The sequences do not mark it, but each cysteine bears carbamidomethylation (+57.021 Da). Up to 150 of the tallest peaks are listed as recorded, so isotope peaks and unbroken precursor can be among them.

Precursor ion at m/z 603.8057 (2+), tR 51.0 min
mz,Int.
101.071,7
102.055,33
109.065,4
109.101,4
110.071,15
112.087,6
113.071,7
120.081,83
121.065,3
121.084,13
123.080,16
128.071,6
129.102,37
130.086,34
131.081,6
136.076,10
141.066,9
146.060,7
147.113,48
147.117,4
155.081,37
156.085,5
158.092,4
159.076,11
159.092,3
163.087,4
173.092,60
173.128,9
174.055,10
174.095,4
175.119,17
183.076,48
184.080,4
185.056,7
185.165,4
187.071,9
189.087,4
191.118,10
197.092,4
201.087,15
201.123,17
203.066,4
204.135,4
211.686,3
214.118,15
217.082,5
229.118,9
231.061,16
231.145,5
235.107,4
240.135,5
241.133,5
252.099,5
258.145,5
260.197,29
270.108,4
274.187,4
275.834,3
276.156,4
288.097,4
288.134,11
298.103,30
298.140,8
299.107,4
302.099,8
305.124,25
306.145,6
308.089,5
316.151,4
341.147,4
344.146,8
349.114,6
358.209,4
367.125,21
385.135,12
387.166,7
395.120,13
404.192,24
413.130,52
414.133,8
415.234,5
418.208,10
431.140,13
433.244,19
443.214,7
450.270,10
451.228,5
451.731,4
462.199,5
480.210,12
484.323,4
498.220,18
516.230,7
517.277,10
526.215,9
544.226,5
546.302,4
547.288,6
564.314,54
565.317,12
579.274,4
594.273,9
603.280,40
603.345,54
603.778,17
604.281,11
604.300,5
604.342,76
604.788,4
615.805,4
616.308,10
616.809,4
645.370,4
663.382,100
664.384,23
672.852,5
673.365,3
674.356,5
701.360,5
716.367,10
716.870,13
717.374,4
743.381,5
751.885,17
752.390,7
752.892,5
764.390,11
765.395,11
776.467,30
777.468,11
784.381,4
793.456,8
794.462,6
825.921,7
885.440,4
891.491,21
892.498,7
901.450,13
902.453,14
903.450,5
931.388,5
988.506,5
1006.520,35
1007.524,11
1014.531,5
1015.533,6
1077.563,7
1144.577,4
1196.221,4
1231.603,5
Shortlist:
- EADDIVNW(+3.99)LK | 90%
PTMs: oxidation to kynurenine on W8
Chemical formula: C53H83N13O19
Calculated mass: 1205.5928 Da
Error: +3.3 ppm
Cleavages seen: 9 of 9
Observed mass: 1205.597 Da
Order taken from the database: none
Matched peaks:
ion	m/z
y5	663.382
a2	173.092
y4	564.314
b4-H2O	413.130
b2-H2O	183.076
y1	147.113
y1-H2O	129.102
y8	1006.520
y1-NH3	130.086
a1	102.055
b3-H2O	298.103
y6	776.467
y2	260.197
NW(+3.99) internal	305.124
VNW(+3.99) internal	404.192
y5 isotope	664.384
y7	891.491
y3-NH3	433.244
DI-CO internal	201.123
DD internal	231.061
b2	201.087
VN internal	214.118
b4	431.140
y4 isotope	565.317
y8 isotope	1007.524
AD-CO internal	159.076
y6 isotope	777.468
y3	450.270
NW(+3.99)L internal	418.208
IVNW(+3.99) internal	517.277
AD internal	187.071
b5-H2O	526.215
DI internal	229.118
b4-H2O isotope	414.133
ADD internal	302.099
DDI internal	344.146
DDIV internal	443.214
a5	516.230
y9	1077.563
y7 isotope	892.498
y4-NH3	547.288
y8-H2O	988.506
b5	544.226
DD-CO internal	203.066
a2 isotope	174.095
b2-H2O isotope	184.080
y4-H2O	546.302
b3-H2O isotope	299.107
immonium W	159.092

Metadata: Organism: Mus musculus. The sample: material: blood plasma. The peptides come from proteins digested with trypsin. Ion dissociation was performed by HCD.